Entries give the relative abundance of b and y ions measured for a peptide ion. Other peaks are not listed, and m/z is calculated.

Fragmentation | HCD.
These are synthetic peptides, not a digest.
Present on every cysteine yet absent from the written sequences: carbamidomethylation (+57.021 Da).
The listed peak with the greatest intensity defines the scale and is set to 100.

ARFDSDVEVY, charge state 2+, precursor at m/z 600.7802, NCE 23
182.081 (28) = y1+
281.150 (18) = y2+
396.188 (4) = b7++
410.192 (2) = y3+
460.709 (24) = b8++
490.241 (1) = b4+
510.243 (12) = b9++
577.273 (1) = b5+
692.300 (7) = b6+
791.368 (14) = b7+
920.411 (100) = b8+
1019.479 (43) = b9+

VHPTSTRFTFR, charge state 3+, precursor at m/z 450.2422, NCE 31
175.119 (6) = y1+
237.135 (23) = b2+
322.187 (1) = y2+
414.230 (1) = y6++
423.235 (1) = y3+
457.746 (1) = y7++
508.270 (4) = y8++
556.796 (100) = y9++
570.303 (2) = y4+
625.325 (2) = y10++

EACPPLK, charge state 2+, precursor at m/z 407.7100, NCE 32
147.113 (14) = y1+
201.087 (2) = b2+
227.655 (1) = y4++
260.197 (7) = y2+
307.670 (4) = y5++
357.250 (34) = y3+
361.118 (1) = b3+
454.302 (100) = y4+
614.333 (11) = y5+
685.370 (2) = y6+

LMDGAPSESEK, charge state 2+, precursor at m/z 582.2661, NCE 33
147.113 (11) = y1+
245.132 (17) = b2+
276.155 (3) = y2+
338.661 (4) = y6++
360.159 (8) = b3+
363.187 (14) = y3+
417.180 (2) = b4+
488.217 (2) = b5+
492.230 (4) = y4+
579.262 (4) = y5+
676.315 (91) = y6+
747.352 (9) = y7+
804.373 (36) = y8+
919.400 (100) = y9+
1050.441 (18) = y10+

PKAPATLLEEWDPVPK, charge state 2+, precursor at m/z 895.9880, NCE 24
147.113 (3) = y1+
226.155 (62) = b2+
244.166 (100) = y2+
297.192 (63) = b3+
343.234 (1) = y3+
394.245 (1) = b4+
440.287 (88) = y4+
465.282 (4) = b5+
555.314 (7) = y5+
566.330 (5) = b6+
676.348 (4) = b12++
679.414 (11) = b7+
724.875 (2) = b13++
741.393 (8) = y6+
747.896 (20) = y13++
774.409 (9) = b14++
783.414 (23) = y14++
792.498 (9) = b8+
822.935 (2) = b15++
847.462 (9) = y15++
870.436 (8) = y7+
921.540 (7) = b9+
999.478 (11) = y8+
1050.583 (6) = b10+
1112.562 (14) = y9+
1225.646 (6) = y10+
1236.662 (6) = b11+
1326.694 (6) = y11+
1351.689 (54) = b12+
1397.731 (3) = y12+
1448.742 (1) = b13+
1494.784 (54) = y13+
1547.810 (31) = b14+
1565.821 (23) = y14+

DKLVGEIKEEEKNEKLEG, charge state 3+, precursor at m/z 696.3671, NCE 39
205.082 (8) = y2+
244.129 (100) = b2+
318.166 (6) = y3+
357.213 (89) = b3+
446.261 (18) = y4+
456.282 (13) = b4+
513.303 (4) = b5+
575.304 (6) = y5+
642.346 (7) = b6+
666.836 (6) = y11++
689.346 (7) = y6+
816.410 (6) = y14++
817.441 (9) = y7+
865.944 (4) = y15++
946.484 (5) = y8+
1075.527 (5) = y9+
1204.569 (7) = y10+
1332.664 (4) = y11+

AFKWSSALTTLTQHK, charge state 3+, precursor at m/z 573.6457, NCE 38
147.113 (87) = y1+
219.113 (17) = b2+
284.172 (100) = y2+
313.685 (7) = y5++
347.208 (6) = b3+
412.230 (24) = y3+
414.732 (7) = y7++
513.278 (79) = y4+
533.287 (14) = b4+
620.319 (10) = b5+
626.362 (67) = y5+
654.353 (19) = b12++
707.351 (18) = b6+
718.383 (9) = b13++
727.410 (65) = y6+
778.388 (57) = b7+
828.457 (71) = y7+
891.472 (10) = b8+
941.541 (9) = y8+
1186.643 (11) = y11+

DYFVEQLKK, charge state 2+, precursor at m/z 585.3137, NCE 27
147.113 (43) = y1+
275.208 (21) = y2+
279.098 (82) = b2+
372.734 (5) = y6++
388.292 (7) = y3+
426.166 (51) = b3+
446.269 (100) = y7++
512.261 (5) = b8++
516.350 (15) = y4+
525.234 (9) = b4+
527.800 (54) = y8++
645.393 (62) = y5+
654.277 (7) = b5+
744.461 (84) = y6+
891.530 (88) = y7+
895.420 (6) = b7+

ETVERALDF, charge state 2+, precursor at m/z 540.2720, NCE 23
166.086 (69) = y1+
231.098 (15) = b2+
281.113 (100) = y2+
330.166 (2) = b3+
343.677 (1) = b6++
394.197 (6) = y3+
400.219 (2) = b7++
425.227 (10) = y7++
457.733 (11) = b8++
459.209 (1) = b4+
465.234 (3) = y4+
475.751 (4) = y8++
615.310 (3) = b5+
621.336 (18) = y5+
686.347 (6) = b6+
750.378 (28) = y6+
799.431 (31) = b7+
849.446 (32) = y7+
914.458 (22) = b8+
950.494 (3) = y8+

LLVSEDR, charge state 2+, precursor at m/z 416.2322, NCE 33
175.119 (29) = y1+
227.175 (24) = b2+
290.146 (9) = y2+
506.221 (38) = y4+
605.289 (100) = y5+
718.373 (18) = y6+

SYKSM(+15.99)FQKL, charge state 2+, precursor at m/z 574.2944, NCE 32
132.102 (9) = y1+
251.103 (27) = b2+
260.197 (100) = y2+
307.136 (4) = b5++
379.198 (13) = b3+
380.670 (4) = b6++
388.255 (12) = y3+
449.247 (71) = y7++
466.230 (22) = b4+
508.747 (5) = b8++
530.778 (24) = y8++
535.324 (21) = y4+
613.265 (28) = b5+
682.359 (15) = y5+
760.333 (30) = b6+
769.391 (99) = y6+
888.392 (38) = b7+
897.486 (81) = y7+
1016.487 (3) = b8+

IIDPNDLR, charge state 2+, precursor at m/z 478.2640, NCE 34
175.119 (6) = y1+
227.175 (8) = b2+
288.203 (39) = y2+
307.666 (7) = y5++
342.202 (3) = b3+
365.180 (1) = y6++
403.230 (2) = y3+
517.273 (3) = y4+
614.326 (100) = y5+
668.325 (1) = b6+
729.353 (29) = y6+
842.437 (7) = y7+